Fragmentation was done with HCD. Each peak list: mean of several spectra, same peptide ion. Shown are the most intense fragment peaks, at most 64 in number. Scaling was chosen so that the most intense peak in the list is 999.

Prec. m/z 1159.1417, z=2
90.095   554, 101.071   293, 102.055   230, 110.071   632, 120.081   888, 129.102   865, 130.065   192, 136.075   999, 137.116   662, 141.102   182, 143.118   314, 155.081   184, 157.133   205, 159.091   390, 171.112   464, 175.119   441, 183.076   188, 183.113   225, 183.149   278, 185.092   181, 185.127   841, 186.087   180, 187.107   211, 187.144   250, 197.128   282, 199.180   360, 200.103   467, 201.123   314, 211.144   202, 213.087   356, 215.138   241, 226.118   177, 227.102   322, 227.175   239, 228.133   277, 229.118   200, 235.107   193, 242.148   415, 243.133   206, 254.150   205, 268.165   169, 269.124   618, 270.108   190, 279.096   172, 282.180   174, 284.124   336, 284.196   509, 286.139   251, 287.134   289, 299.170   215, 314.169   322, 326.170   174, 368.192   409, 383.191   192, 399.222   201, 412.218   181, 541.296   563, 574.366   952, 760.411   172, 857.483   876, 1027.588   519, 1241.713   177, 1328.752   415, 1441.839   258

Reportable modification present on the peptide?
Yes, modified as follows: hydroxyisobutyrylation on K11.

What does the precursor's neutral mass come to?
In daltons, 2316.269, from (m/z − 1.00728) × 2.

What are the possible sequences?
AQSVVDYLISK[hydroxyisobutyryl]GIPADKISAR
P(correct): 99%

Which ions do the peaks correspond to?
101.07: imm Q, 136.08: imm Y, 175.12: y1, 183.08: b2-NH3, 200.10: b2, 268.17: int GIP, 269.12: b3-H2O, 270.11: b3-NH3, 282.18: int IPA, 284.12: int PAD, 287.13: b3, 314.17: int VVD, 368.19: b4-H2O, 412.22: int PADK, 574.37: y5, 857.48: y8, 1027.59: y10, 1241.71: y11, 1328.75: y12, 1441.84: y13

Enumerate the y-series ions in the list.
y1, y5, y8, y10, y11, y12 and y13.

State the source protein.
Outer membrane protein A (ompA, P0A910), residues 278 to 298.